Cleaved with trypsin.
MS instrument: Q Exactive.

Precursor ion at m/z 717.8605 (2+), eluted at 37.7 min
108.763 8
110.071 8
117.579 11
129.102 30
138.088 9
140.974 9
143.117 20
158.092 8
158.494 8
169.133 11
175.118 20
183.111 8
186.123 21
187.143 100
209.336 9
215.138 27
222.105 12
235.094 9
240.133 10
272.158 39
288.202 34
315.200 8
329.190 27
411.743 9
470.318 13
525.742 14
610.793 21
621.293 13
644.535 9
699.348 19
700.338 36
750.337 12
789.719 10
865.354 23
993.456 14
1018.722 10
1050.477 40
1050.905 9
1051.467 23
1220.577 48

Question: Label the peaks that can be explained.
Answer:
mz,ion
175.118,y1
329.190,y3
621.293,y5
750.337,y6
865.354,y7
993.456,y8
1050.477,y9
525.742,y9++
1220.577,y11
610.793,y11++
215.138,b2
272.158,b3
158.092,y1-NH3
187.143,a2
186.123,internal GK

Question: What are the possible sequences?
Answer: TIGLGKDEYEGPR [confident, 99%]